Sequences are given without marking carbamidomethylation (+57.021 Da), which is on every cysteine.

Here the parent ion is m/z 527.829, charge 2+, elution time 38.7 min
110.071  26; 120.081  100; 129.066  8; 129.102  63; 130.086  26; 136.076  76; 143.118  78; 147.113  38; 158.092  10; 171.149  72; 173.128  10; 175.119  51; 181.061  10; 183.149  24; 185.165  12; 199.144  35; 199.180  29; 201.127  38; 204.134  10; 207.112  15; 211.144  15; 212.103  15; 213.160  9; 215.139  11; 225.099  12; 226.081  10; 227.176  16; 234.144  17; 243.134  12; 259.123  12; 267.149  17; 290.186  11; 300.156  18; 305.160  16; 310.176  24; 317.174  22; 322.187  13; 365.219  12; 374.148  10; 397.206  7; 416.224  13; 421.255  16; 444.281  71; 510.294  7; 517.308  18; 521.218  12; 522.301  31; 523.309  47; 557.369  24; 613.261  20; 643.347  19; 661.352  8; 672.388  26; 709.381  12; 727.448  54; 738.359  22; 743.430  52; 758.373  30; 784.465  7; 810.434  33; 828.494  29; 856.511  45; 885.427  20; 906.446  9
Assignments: 147.113 -> y1 | 234.144 -> y2 | 444.281 -> y4 | 557.369 -> y5 | 672.388 -> y6 | 743.430 -> y7 | 856.511 -> y8 | 199.144 -> b2 | 129.102 -> y1-H2O | 130.086 -> y1-NH3 | 171.149 -> a2 | 300.156 -> internal IAD | 397.206 -> internal ADLP
Proposed sequence: VVIADLPISK (prob. 0.99)
Formula: C49H87N11O14
Share of listed intensity explained: 30%
Backbone bonds with an ion: 7 of 9
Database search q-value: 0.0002
Species: Apis mellifera
Observed mass: 1053.643 Da

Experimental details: Taxon: Apis mellifera. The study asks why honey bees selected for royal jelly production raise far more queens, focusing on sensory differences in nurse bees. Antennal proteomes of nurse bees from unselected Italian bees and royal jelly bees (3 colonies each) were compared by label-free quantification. Proteins were subjected to digestion with trypsin. Acquisition instrument: Q Exactive.